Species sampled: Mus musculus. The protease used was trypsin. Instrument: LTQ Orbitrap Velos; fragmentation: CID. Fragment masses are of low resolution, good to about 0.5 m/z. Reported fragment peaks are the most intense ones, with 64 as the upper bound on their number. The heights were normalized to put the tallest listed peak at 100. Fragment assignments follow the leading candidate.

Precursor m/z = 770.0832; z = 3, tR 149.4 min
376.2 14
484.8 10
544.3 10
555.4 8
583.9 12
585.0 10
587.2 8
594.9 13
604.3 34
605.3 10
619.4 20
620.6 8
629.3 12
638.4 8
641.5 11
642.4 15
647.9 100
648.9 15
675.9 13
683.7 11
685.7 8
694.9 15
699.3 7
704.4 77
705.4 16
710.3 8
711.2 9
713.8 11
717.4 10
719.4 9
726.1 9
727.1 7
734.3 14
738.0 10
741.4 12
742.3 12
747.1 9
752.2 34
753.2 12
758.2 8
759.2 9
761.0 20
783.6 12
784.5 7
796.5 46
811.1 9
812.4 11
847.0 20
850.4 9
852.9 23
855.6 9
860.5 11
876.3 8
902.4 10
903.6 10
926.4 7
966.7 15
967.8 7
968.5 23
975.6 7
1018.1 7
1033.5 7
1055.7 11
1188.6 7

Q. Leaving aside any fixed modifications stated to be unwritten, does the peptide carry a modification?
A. Yes. Modification(s): a TMT 6/10/11-plex tag on the N-terminus, N-ethylmaleimide on C15 and a TMT 6/10/11-plex tag on K16.

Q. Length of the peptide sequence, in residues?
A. 16 residues in total.

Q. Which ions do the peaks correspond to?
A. 376.2 [y1]; 544.3 [b3]; 587.2 [y2-NH3]; 594.9 [b9++]; 604.3 [y2]; 605.3 [y2 isotope]; 638.4 [b10++]; 641.5 [b4]; 642.4 [y8++]; 694.9 [b11-H2O++]; 699.3 [y3-H2O]; 717.4 [y3]; 742.3 [b5]; 796.5 [b13++]; 852.9 [b14++]; 855.6 [b6]; 902.4 [y5]; 968.5 [b7]; 1033.5 [y6]; 1188.6 [b9]

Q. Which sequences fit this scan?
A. [+229.1629]-GWAPTLIGYSMQGLC[+125.0477]K[+229.1629]
Confidence in the match: almost certain

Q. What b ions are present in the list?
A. b3, b4, b5, b6, b7, b9, b10, b13 and b14.

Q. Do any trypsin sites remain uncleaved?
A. No missed sites.

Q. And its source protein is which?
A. Solute carrier family 25 member 3 (Slc25a3, Q8VEM8), residues 117 to 132.